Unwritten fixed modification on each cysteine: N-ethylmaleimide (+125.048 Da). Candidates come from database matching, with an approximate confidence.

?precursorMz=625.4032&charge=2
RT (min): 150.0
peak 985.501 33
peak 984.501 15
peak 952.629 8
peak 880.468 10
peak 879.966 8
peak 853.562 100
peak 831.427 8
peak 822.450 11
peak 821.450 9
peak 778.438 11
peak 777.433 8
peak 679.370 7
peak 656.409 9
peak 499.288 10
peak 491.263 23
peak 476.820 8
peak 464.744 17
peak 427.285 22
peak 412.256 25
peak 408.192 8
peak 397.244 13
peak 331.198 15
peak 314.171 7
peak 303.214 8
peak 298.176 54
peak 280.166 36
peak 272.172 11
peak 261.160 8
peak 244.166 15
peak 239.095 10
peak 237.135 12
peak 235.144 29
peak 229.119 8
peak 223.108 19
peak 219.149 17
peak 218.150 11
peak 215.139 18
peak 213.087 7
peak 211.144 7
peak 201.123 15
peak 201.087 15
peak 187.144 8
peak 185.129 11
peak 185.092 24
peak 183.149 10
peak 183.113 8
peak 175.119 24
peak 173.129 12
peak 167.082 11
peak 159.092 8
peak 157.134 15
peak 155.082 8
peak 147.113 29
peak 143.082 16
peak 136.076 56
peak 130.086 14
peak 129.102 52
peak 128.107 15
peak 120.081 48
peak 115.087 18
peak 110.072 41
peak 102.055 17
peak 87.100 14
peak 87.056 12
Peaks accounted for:
- 129.102: y1-H2O
- 130.086: y1-NH3
- 147.113: y1
- 167.082: b2-H2O
- 185.092: b2
- 280.166: b3-H2O
- 298.176: b3
- 303.214: y2
- 397.244: b4
- 427.285: y8 2+
- 476.820: y9 2+
- 853.562: y8
- 952.629: y9
Proposed peptide: [Delta:H(2)C(2)]-ASIVPLVAGLRK (0.35); something else (0.65)

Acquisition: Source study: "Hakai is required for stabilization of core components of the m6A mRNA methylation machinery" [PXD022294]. organism=Drosophila melanogaster. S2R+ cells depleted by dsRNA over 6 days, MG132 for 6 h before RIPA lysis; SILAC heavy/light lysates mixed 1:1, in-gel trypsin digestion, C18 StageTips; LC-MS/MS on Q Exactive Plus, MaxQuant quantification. The sample: strain: S2R+; material: cells; genotype: control knockdown (lacZ dsRNA). The proteins had been digested by trypsin. MS instrument: Q Exactive Plus | fragmentation: HCD.